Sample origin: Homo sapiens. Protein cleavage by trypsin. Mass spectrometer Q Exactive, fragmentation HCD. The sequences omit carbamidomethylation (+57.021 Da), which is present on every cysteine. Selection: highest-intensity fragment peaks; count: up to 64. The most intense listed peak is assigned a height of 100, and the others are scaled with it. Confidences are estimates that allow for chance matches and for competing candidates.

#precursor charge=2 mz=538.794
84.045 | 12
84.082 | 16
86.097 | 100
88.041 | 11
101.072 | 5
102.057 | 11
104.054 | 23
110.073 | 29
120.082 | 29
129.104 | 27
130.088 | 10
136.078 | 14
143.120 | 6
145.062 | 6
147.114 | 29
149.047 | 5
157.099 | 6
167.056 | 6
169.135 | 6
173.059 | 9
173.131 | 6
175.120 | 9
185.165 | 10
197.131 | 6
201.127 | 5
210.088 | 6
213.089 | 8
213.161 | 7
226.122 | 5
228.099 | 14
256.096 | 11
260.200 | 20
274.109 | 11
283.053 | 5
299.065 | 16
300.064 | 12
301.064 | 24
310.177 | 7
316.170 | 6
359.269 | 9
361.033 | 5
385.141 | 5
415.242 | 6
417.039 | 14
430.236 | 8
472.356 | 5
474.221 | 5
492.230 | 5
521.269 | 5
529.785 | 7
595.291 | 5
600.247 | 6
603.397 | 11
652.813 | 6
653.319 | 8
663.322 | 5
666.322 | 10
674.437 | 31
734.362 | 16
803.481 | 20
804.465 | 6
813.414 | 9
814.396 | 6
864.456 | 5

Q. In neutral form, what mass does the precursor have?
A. (m/z − 1.00728) × 2 = 1075.573 Da.

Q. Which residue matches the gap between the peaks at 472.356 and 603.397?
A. Between the peaks lies a gap of 131.041, matching methionine (M), for which the residue mass is 131.040.

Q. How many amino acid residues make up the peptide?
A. The peptide has 10 residues.

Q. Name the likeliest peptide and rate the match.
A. DGTEAMLVLK (0.99)

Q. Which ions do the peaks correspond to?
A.
86.097,Imm-L/I
674.437,y6
147.114,y1
129.104,y1-H2O
104.054,Imm-M
260.200,y2
803.481,y7
84.082,Imm-K-NH3
84.045,Imm-E-H2O
274.109,b3
102.057,Imm-E
256.096,b3-H2O
88.041,a1
603.397,y5
130.088,y1-NH3
359.269,y3
173.059,b2
529.785,parent-H2O++
145.062,a2
415.242,internal AMLV
385.141,b4-H2O
472.356,y4

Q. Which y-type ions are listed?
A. y1, y2, y3, y4, y5, y6 and y7.

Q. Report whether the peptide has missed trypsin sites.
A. Missed cleavages: none.

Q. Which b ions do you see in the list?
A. b2 and b3.

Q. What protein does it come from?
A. GPI-anchor transamidase component PIGU (PIGU, Q9H490), residues 426 to 435.